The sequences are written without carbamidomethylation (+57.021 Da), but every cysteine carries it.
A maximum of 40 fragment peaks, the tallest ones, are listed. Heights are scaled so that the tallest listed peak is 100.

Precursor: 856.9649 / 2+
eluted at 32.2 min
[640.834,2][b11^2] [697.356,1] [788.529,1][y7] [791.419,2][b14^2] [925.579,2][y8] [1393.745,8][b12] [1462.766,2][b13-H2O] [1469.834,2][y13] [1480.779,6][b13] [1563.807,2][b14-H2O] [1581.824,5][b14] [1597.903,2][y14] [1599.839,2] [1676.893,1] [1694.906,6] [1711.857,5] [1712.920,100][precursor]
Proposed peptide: DQSTQDLHKKVISTL
Reliability: almost certain, 99%
Molecular formula: C73H125N21O26
Mass error: +2.8 ppm
Matched intensity: 90%
Bonds covered: 8 of 14
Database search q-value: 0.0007
Residues whose order the peaks leave open: S3-L7, K9-V11

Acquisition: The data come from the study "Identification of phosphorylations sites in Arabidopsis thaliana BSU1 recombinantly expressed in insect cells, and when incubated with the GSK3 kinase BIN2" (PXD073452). Species sampled: Arabidopsis thaliana. The study maps in vitro phosphorylation sites of the Arabidopsis phosphatase BSU1 (Kelch domain, phosphatase domain and full-length protein) expressed in baculovirus-infected insect cells. The proteins were analysed alone (control) or after incubation with the GSK3 kinase BIN2 expressed in E. coli, with ATP and MgCl2. The protease here was chymotrypsin.